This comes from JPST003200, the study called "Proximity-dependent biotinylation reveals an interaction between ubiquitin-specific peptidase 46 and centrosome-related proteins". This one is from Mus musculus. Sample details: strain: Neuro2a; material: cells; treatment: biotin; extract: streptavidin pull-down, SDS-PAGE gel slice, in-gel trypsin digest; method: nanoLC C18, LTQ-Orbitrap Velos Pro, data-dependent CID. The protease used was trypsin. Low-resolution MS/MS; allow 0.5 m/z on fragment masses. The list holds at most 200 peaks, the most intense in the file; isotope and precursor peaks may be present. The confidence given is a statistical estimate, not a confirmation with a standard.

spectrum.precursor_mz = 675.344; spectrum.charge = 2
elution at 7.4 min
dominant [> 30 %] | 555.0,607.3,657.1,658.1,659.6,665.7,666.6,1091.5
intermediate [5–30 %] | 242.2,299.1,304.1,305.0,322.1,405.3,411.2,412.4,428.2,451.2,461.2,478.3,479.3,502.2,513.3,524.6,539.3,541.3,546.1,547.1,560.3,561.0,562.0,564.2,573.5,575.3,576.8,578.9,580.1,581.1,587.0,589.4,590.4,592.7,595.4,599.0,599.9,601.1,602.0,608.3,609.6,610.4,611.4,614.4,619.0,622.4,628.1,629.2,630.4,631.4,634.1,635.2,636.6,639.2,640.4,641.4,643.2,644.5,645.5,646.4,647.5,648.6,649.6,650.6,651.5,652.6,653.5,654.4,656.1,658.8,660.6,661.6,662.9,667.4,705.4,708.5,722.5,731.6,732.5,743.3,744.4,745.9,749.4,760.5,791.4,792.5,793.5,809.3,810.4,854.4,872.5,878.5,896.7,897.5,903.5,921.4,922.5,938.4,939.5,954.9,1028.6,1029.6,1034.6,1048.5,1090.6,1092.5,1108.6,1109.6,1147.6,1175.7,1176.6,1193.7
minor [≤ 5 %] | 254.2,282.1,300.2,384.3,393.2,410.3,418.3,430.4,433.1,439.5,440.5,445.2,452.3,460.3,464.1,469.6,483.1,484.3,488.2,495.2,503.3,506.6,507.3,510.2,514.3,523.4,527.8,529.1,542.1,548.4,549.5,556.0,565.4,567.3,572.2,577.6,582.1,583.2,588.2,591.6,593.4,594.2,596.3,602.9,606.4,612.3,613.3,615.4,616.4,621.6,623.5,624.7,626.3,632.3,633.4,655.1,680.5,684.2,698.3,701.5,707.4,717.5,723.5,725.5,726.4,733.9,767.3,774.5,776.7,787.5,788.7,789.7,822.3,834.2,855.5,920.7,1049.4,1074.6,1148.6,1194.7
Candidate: LQGLESDERFR
Estimated probability: 0.99
Modifications: none; Molecular formula: C57H92N18O20; Backbone bonds with an ion: 9 of 10; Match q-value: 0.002; Protein match: Peroxiredoxin-4 (Prdx4, O08807); Taxon: Mus musculus; Termini: one end was not made by the enzyme; Residues the ladder does not order: S6-D7
Fragment assignments:
- b(2), 242.2
- b(3)-17, 282.1
- b(3), 299.1
- y(2)-18, 304.1
- y(2), 322.1
- a(4), 384.3
- y(6)(2+), 405.3
- y(3)-17, 461.2
- y(3), 478.3
- y(3) M+1, 479.3
- b(5), 541.3
- b(5) M+1, 542.1
- y(9)(2+), 555.0
- y(4), 607.3
- y(4) M+1, 608.3
- y(10)(2+), 619.0
- parent-18(2+), 666.6
- b(7), 743.3
- b(7) M+1, 744.4
- y(6), 809.3
- y(7)-17, 921.4
- y(7)-17 M+1, 922.5
- y(7), 938.4
- b(9), 1028.6
- b(9) M+1, 1029.6
- y(9)-17, 1091.5
- y(9)-17 M+1, 1092.5
- y(9), 1108.6
- y(9) M+1, 1109.6
- b(10), 1175.7
- b(10) M+1, 1176.6